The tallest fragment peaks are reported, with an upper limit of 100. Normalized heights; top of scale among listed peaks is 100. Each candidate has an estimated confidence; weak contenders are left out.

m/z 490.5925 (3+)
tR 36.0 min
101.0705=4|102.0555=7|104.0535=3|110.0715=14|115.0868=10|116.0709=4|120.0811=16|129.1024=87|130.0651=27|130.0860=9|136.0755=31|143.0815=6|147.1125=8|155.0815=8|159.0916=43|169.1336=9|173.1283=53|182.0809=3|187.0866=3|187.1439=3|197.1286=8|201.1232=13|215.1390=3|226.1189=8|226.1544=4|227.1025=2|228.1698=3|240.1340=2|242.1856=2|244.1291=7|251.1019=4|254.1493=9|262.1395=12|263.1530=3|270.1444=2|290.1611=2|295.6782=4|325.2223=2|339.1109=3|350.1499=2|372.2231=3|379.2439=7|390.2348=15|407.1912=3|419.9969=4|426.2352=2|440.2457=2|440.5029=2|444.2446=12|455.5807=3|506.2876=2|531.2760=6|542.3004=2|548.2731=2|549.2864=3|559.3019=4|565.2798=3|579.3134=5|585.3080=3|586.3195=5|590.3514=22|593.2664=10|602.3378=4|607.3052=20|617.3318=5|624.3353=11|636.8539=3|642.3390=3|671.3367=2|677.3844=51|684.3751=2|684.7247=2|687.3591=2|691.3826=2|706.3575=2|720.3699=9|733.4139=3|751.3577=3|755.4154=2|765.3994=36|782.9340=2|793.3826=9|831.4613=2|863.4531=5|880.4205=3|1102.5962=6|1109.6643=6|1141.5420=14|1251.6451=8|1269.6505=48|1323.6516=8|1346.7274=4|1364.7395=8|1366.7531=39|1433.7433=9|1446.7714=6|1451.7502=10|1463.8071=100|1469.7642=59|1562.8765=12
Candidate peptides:
* SLKDYWSTVKDK - 0.99
Molecular formula: C67H104N16O21
Calculated mass: 1468.7562 Da
Matched intensity: 52%
Cleavages seen: 9 of 11
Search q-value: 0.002
From protein: Apolipoprotein C-III (APOC3, P02656)
Residues: 69-80
Observed mass: 1468.756 Da
Order not shown by the fragments: S1-L2, T8-V9
Marked peaks:
  147.1125 y1+
  262.1395 y2+
  390.2348 y3+
  590.3514 y5+
  295.6782 y5++
  677.3844 y6+
  863.4531 y7+
  1141.5420 y9+
  1269.6505 y10+
  201.1232 b2+
  444.2446 b4+
  607.3052 b5+
  793.3826 b6+
  880.4205 b7+
  1323.6516 b11+
  129.1024 y1-H2O+
  130.0860 y1-NH3+
  244.1291 y2-H2O+
  372.2231 y3-H2O+
  1251.6451 y10-H2O+
  1364.7395 y11-H2O+
  426.2352 b4-H2O+
  173.1283 a2+
  579.3134 a5+
  1469.7642 precursor+
  407.1912 internal KDY
  136.0755 Y immonium
  159.0916 W immonium

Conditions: Material from Homo sapiens was analysed. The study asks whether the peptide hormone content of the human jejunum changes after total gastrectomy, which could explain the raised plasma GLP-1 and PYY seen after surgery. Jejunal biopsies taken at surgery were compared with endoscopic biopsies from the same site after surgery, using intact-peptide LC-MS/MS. Biopsies were homogenised in 6 M guanidine HCl, proteins were precipitated with 80% acetonitrile, and peptides were cleaned by HLB micro-elution SPE, then reduced and alkylated. Nano/normal-flow LC-MS/MS ran on a Q Exactive Plus with data-dependent acquisition; peptides were identified in Peaks. Enzyme: none (no digestion step).